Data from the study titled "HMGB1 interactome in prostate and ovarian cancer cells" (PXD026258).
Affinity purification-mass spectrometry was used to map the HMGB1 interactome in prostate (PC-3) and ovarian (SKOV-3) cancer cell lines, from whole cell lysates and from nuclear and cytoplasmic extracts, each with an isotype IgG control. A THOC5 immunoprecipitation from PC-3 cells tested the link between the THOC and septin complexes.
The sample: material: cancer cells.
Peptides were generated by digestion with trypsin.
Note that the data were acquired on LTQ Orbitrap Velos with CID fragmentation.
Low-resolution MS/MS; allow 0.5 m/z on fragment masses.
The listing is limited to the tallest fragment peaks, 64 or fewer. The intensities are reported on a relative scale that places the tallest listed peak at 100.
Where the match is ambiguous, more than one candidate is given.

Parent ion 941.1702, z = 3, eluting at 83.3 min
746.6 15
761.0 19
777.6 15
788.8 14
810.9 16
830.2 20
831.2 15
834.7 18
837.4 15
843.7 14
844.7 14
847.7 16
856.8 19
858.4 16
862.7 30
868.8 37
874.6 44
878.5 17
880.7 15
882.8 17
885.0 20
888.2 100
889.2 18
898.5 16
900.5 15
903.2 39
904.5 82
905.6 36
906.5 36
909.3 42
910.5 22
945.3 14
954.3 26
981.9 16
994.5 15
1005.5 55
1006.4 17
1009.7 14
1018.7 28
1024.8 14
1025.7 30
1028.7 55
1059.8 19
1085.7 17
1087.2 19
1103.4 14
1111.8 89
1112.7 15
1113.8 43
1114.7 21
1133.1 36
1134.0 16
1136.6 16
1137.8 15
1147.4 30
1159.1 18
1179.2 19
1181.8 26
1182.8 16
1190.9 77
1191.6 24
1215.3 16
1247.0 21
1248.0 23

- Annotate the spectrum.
  761.0 y13++ | 843.7 b15++ | 874.6 y23+++ | 904.5 y8 | 905.6 y8 13C | 909.3 b16++ | 954.3 y17++ | 1005.5 y9 | 1006.4 y9 13C | 1018.7 y18++ | 1111.8 y19++ | 1136.6 y10 | 1147.4 y20++ | 1190.9 y21++

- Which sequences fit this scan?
  SLQLSAWESSIVDRLMTPTLSFLAR - high, 99%